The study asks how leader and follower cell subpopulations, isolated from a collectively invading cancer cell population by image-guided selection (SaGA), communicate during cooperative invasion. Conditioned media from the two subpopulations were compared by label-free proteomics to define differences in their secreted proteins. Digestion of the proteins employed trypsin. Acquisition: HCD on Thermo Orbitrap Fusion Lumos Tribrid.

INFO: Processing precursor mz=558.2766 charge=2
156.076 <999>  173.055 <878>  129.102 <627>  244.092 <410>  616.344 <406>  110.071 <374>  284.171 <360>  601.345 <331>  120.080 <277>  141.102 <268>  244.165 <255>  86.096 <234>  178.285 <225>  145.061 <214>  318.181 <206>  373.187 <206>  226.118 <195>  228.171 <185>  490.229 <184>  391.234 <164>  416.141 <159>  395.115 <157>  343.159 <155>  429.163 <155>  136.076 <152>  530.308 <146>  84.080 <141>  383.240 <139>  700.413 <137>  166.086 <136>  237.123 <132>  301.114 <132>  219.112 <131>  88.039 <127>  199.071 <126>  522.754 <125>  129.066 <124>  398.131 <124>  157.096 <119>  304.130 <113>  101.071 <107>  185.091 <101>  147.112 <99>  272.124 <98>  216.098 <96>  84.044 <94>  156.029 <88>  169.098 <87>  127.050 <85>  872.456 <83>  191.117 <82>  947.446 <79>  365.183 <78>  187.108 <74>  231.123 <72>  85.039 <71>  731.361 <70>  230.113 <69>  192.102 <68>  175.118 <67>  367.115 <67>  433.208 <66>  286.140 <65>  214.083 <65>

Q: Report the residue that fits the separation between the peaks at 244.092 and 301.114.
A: Gap: 57.022 | Match: glycine (G) | Residue mass: 57.021

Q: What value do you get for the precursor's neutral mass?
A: The value is 1114.539 Da, the product of (m/z − 1.00728) and 2.

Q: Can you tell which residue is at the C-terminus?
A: Residue: histidine (H).

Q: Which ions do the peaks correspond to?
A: 156.076 -> y1, 284.171 -> y2, 383.240 -> y3, 530.308 -> y4, 601.345 -> y5, 700.413 -> y6, 872.456 -> y8, 173.055 -> b2, 244.092 -> b3, 301.114 -> b4, 416.141 -> b5, 398.131 -> b5-H2O, 88.039 -> a1, 145.061 -> a2, 216.098 -> a3, 101.071 -> internal GA-CO, 129.066 -> internal GA, 191.117 -> internal AF-CO, 219.112 -> internal AF, 228.171 -> internal VK, 272.124 -> internal GDV, 286.140 -> internal DVA, 318.181 -> internal VAF, 343.159 -> internal AGDV, 433.208 -> internal DVAF, 84.080 -> imm K-NH3, 110.071 -> imm H, 120.080 -> imm F

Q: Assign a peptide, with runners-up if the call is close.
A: DGAGDVAFVKH
How sure: 99%